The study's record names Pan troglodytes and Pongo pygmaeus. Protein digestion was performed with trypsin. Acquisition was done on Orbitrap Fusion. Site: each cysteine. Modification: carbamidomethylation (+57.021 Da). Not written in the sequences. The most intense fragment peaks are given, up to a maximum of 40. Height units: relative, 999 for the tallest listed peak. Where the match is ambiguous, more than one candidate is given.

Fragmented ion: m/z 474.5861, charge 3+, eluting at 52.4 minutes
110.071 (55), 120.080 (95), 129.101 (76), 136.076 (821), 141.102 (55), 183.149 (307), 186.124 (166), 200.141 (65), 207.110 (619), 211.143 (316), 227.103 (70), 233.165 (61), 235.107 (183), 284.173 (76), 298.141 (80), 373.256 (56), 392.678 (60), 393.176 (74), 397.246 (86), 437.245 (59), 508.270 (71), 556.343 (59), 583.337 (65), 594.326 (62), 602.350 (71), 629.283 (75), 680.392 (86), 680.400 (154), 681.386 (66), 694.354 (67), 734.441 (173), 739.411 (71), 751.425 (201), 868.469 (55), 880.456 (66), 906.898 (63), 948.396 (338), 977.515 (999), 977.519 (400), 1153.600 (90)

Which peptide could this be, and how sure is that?
1. YAPLPEAPWIHK - 0.99

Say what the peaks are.
ion	m/z
imm H	110.071
y1-H2O	129.101
imm Y	136.076
a2	207.110
b2	235.107
y2	284.173
int(PEA)	298.141
y4	583.337
y10++	594.326
y5	680.392
int(PEAPWI)	694.354
y6	751.425
y7	880.456
y8	977.519

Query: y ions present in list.
y2, y4, y5, y6, y7, y8 and y10.